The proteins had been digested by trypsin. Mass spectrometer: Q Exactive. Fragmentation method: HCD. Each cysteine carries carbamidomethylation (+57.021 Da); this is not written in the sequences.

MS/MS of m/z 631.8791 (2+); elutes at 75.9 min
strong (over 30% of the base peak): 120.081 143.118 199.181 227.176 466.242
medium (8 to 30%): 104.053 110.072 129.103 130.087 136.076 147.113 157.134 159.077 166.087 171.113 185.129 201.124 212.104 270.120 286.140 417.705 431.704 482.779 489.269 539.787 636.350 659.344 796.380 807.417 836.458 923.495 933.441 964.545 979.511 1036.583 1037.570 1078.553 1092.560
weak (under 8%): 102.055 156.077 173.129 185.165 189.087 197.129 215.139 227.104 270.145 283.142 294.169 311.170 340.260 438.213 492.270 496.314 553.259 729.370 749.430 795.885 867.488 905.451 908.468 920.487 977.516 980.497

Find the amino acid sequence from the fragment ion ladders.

The neutral mass of the precursor (m/z 631.8791, 2+) is 1261.744 Da.

y ions read from the C-terminal end; the starting point is water plus a proton (19.018):
y1 156.077: +137.059 = H
y2 270.120: +114.043 = N
y4 466.242: +196.122 = perhaps P + V (order unknown)
y6 636.350: +170.108 = perhaps A + V, or G + L/I (order unknown)
y7 749.430: +113.080 = L/I
y8 836.458: +87.028 = S
y9 923.495: +87.037 = S
y10 1036.583: +113.088 = L/I
Step from the final y ion to the whole peptide (MH+): 226.17 = possibly L/I + L/I

b series | from N-terminus | start H+ (1.007):
b2 227.176: +226.169 = possibly L/I + L/I
b3 340.260: +113.084 = L/I

From these steps alone: [226.169]LSSL[170.108][196.122]NH. L = Leu or Ile.

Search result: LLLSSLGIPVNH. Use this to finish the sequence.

- LL: calculated 226.168, observed 226.169
- GI: calculated 170.106, observed 170.108
- PV: calculated 196.121, observed 196.122
Its calculated mass is 1261.739 Da, and the precursor gives 1261.744.

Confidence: confident, 99%
Ions assigned: {"110.07": "imm. H", "156.08": "y1", "199.18": "a2", "227.18": "b2", "270.12": "y2", "311.17": "internal PVN", "340.26": "b3", "466.24": "y4", "496.31": "b5-H2O", "636.35": "y6", "749.43": "y7", "836.46": "y8", "923.50": "y9", "1036.58": "y10"}